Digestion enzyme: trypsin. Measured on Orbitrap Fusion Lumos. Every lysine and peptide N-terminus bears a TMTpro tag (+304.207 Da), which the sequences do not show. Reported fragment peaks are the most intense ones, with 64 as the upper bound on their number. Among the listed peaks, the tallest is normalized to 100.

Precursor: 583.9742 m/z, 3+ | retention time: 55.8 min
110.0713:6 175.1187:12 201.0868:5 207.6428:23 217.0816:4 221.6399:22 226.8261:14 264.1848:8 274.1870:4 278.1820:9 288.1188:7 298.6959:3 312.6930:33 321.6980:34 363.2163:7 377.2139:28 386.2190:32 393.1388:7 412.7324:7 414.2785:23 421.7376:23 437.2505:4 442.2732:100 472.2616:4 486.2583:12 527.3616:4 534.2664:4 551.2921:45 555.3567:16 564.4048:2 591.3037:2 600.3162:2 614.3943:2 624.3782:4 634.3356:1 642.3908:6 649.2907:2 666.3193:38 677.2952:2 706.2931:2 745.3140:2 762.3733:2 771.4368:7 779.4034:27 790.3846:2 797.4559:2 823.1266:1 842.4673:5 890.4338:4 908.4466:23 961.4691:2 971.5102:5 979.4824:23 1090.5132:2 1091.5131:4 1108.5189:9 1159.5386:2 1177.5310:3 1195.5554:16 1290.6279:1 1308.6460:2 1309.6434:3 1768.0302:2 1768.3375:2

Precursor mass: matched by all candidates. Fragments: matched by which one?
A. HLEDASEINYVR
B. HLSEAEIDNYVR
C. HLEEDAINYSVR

Option B. b and y ions matched to peaks: 11 for A, 24 for B and 8 for C.

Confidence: secure, 99%
Fragment matches: imm. H = 110.0713; y1 = 175.1187; internal-EA = 201.0868; internal-SE = 217.0816; b1^2 = 221.6399; y2 = 274.1870; b2^2 = 278.1820; internal-SEA = 288.1188; b3-18^2 = 312.6930; b3^2 = 321.6980; b4-18^2 = 377.2139; b4^2 = 386.2190; internal-DNY = 393.1388; b5-18^2 = 412.7324; a1 = 414.2785; b5^2 = 421.7376; y3 = 437.2505; b1 = 442.2732; b6^2 = 486.2583; a2 = 527.3616; y4-17 = 534.2664; y4 = 551.2921; b2 = 555.3567; b8-18^2 = 591.3037; b8^2 = 600.3162; a3 = 614.3943; b3-18 = 624.3782; b3 = 642.3908; y5-17 = 649.2907; y5 = 666.3193; y6-17 = 762.3733; b4 = 771.4368; y6 = 779.4034; b5 = 842.4673; y7-18 = 890.4338; y7 = 908.4466; y8-18 = 961.4691; b6 = 971.5102; y8 = 979.4824; y9-18 = 1090.5132; y9 = 1108.5189; y10 = 1195.5554; y11-18 = 1290.6279; y11 = 1308.6460; y11 isotope = 1309.6434